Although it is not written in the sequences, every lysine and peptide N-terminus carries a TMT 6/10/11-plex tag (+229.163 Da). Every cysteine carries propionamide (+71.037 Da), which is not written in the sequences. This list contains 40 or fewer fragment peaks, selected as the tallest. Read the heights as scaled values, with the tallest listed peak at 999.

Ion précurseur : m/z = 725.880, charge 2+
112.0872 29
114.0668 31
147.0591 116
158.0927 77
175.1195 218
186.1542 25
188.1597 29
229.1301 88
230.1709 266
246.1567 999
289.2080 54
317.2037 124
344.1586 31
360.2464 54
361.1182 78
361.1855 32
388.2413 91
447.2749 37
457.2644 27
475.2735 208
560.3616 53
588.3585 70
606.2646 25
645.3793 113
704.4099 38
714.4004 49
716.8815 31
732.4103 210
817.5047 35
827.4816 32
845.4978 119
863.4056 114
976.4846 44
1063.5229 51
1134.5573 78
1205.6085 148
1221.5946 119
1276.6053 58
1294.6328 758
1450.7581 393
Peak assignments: imm R-NH3 (112.0872), y1-NH3 (158.0927), y1 (175.1195), y2-NH3 (229.1301), cleaved tag (230.1709), y2 (246.1567), a1 (289.2080), b1 (317.2037), y3-NH3 (344.1586), a2 (360.2464), internal CAD (361.1182), y3 (361.1855), b2 (388.2413), a3 (447.2749), b3-H2O (457.2644), b3 (475.2735), a4 (560.3616), b4 (588.3585), y5 (606.2646), b5 (645.3793), b6-H2O (714.4004), precursor-H2O²⁺ (716.8815), b6 (732.4103), a7 (817.5047), b7-H2O (827.4816), b7 (845.4978), y8 (863.4056), y9 (976.4846), y10 (1063.5229), y11 (1134.5573), b10 (1205.6085), precursor (1450.7581)
Top candidate: SASIGSLCADAR
Match probability: 0.99
Modifications: only the fixed ones
Theoretical neutral mass: 1449.7449 Da
Bonds covered: 10 of 11
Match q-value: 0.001
Species: Mus musculus
Measured neutral mass: 1449.745 Da

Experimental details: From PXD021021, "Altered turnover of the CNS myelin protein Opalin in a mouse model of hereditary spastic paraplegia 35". Organism(s): Mus musculus. Experimental condition: material: brain myelin; mixed conditions: wild type and FA2H knockout at 6, 13 and 17 months. The digest was prepared with trypsin. Source instrument: LTQ Orbitrap Velos. Charge deconvolution was applied to those fragments whose charge was readable.